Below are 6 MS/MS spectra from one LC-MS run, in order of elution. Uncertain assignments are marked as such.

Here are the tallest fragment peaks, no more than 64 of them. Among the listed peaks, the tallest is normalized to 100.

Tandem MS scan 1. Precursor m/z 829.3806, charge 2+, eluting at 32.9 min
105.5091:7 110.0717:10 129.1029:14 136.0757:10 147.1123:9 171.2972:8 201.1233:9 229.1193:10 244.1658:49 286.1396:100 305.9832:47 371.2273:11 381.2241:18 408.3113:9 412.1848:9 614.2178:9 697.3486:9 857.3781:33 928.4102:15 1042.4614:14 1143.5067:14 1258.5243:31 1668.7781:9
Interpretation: IGDLDTNAC[Carbamidomethyl]C[Carbamidomethyl]GVHPK isolated at M+1 - 0.99
PTMs: carbamidomethylation on C9 and carbamidomethylation on C10; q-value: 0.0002; Neutral mass: 1656.747 Da (M+1 peak)
What each peak is: 110.07 = H immonium, 129.10 = y1-H2O, 147.11 = y1, 201.12 = int(DL-CO), 229.12 = int(DL), 244.17 = y2, 286.14 = b3, 381.22 = y3, 697.35 = y6, 857.38 = y7, 928.41 = y8, 1042.46 = y9, 1143.51 = y10, 1258.52 = y11

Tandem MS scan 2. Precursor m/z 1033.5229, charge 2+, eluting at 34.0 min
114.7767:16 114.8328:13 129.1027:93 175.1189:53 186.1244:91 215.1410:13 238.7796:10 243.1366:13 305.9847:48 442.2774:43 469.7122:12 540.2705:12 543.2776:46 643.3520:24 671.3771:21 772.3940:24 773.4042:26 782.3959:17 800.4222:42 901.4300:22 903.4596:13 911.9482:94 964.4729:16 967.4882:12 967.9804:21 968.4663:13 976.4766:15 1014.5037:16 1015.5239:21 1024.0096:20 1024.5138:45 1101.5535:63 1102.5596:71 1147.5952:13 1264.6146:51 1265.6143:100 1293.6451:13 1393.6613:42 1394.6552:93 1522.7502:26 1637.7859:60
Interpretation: IEGKDKEYSLEENSPGIR isolated at M+2 - 0.99
PTMs: none; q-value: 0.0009; Neutral mass: 2065.031 Da (M+2 peak)
What each peak is: 175.12 = y1, 215.14 = a2, 243.14 = b2, 442.28 = y4, 543.28 = b5, 643.35 = y6, 671.38 = b6, 772.39 = y7, 773.40 = y7 13C, 800.42 = b7, 901.43 = y8, 1024.01 = precursor-NH3++, 1024.51 = precursor-NH3++ 13C, 1101.55 = y10, 1102.56 = y10 13C, 1264.61 = y11, 1265.61 = y11 13C, 1393.66 = y12, 1394.66 = y12 13C

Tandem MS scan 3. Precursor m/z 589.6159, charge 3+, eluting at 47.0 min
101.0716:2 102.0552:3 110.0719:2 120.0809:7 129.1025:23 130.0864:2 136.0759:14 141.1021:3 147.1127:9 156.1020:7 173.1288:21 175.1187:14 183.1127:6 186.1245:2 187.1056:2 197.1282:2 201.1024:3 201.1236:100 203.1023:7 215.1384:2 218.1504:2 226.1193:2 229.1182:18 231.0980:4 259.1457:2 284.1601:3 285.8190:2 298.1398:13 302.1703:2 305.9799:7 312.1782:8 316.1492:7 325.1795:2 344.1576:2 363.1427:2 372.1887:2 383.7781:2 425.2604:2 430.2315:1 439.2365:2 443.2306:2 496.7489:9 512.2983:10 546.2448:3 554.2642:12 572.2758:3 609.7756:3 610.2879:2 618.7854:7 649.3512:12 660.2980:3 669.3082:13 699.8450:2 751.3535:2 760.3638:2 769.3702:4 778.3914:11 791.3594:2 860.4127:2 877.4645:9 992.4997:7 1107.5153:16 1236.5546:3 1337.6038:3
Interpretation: DISLTEDDVEHSLHR isolated at M+1 - 0.99
PTMs: none; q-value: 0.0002; Neutral mass: 1765.826 Da (M+1 peak)
What each peak is: 102.06 = E immonium, 110.07 = H immonium, 175.12 = y1, 197.13 = int(LT-H2O), 201.12 = a2, 203.10 = int(TE-CO), 215.14 = int(LT), 229.12 = b2, 231.10 = int(TE), 284.16 = int(SLT-H2O), 298.14 = b3-H2O, 302.17 = int(SLT), 312.18 = y2, 316.15 = b3, 325.18 = y5++, 425.26 = y3, 430.23 = y7-H2O++, 439.24 = y7++, 496.75 = y8++, 512.30 = y4, 554.26 = y9++, 609.78 = y10-H2O++, 618.79 = y10++, 649.35 = y5, 660.30 = y11-H2O++, 669.31 = y11++, 760.36 = y13-H2O++, 769.37 = y13++, 778.39 = y6, 877.46 = y7, 992.50 = y8, 1107.52 = y9, 1236.55 = y10, 1337.60 = y11

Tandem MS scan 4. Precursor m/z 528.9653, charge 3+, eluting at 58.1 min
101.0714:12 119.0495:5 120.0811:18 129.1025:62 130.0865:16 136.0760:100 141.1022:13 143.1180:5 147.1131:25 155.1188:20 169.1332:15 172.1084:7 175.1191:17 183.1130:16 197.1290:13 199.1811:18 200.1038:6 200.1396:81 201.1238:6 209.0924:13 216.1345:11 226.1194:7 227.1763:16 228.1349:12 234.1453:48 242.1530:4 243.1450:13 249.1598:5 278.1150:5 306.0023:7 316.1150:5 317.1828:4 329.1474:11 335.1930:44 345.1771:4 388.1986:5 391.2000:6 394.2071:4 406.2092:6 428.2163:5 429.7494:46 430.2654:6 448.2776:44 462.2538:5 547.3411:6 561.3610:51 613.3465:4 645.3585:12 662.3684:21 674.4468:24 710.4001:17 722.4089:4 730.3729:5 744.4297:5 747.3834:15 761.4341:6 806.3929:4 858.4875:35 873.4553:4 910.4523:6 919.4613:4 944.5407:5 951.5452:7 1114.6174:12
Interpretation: NINKYNYLILTSK isolated at M+1 - 0.99
PTMs: none; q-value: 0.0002; Neutral mass: 1583.874 Da (M+1 peak)
What each peak is: 129.10 = y1-H2O, 130.09 = y1-NH3, 136.08 = Y immonium, 147.11 = y1, 199.18 = int(LI-CO), 200.14 = a2, 216.13 = y2-H2O, 227.18 = int(LI), 228.13 = b2, 234.15 = y2, 243.15 = int(NK), 278.12 = int(YN), 317.18 = y3-H2O, 335.19 = y3, 391.20 = int(NYL), 406.21 = int(NKY), 430.27 = y4-H2O, 448.28 = y4, 561.36 = y5, 613.35 = y10-NH3++, 674.45 = y6, 747.38 = b6, 910.45 = b7, 951.55 = y8, 1114.62 = y9

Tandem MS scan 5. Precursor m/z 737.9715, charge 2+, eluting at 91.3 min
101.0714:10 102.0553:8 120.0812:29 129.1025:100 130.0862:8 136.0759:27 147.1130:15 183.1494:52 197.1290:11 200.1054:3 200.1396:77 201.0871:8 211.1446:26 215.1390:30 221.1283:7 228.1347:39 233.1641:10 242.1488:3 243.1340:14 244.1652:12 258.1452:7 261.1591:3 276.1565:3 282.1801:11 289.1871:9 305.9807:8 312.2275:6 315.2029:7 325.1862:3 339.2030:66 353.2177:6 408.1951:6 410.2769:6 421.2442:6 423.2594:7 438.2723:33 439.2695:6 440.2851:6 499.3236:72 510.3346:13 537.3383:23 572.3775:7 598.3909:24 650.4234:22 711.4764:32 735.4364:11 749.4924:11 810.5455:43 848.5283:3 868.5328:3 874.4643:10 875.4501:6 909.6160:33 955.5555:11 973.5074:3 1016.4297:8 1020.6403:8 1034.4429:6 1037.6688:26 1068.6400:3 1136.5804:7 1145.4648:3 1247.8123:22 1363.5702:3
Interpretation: [Carbamidomethyl]-VAPIQVVIVPIAAK - 0.70 or another sequence or form - 0.30
Neutral mass: 1473.928 Da
What each peak is: 101.07 = Q immonium, 129.10 = a1, 130.09 = y1-NH3, 147.11 = y1, 183.15 = int(PI-CO), 197.13 = int(VP), 200.14 = a2, 211.14 = int(PI), 228.13 = b2, 242.15 = int(IQ), 282.18 = int(API), 289.19 = y3, 312.23 = int(VVI), 325.19 = b3, 339.20 = int(PIQ), 353.22 = int(PIAA), 410.28 = a4, 438.27 = b4, 440.29 = int(IQVV), 499.32 = y5, 537.34 = int(PIQVV), 598.39 = y6, 650.42 = int(PIQVVI), 711.48 = y7, 810.55 = y8, 909.62 = y9, 1020.64 = y10-NH3, 1037.67 = y10, 1247.81 = y12

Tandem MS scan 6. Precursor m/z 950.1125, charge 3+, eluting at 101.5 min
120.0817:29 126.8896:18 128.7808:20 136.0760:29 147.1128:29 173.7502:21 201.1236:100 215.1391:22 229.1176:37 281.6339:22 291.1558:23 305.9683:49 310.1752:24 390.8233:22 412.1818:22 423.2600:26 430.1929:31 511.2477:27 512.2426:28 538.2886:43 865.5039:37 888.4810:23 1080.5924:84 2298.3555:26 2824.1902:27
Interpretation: DINSVEAC[Carbamidomethyl]GYEDATEISQTIIDLYK isolated at M+1 - 0.90
PTMs: carbamidomethylation on C8; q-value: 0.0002; Neutral mass: 2847.316 Da (M+1 peak)
What each peak is: 136.08 = Y immonium, 147.11 = y1, 201.12 = a2, 215.14 = int(TI), 229.12 = b2, 310.18 = y2, 412.18 = b4-H2O, 423.26 = y3, 430.19 = b4, 511.25 = b5-H2O, 538.29 = y4, 865.50 = y7, 1080.59 = y9

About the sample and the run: The analysed material came from Clostridioides difficile 630. Sample details: strain: 630; material: spores; extract: total spore proteins, urea 8 M. Digest: trypsin. For these measurements the instrument was Q Exactive HF and fragmentation was done by HCD.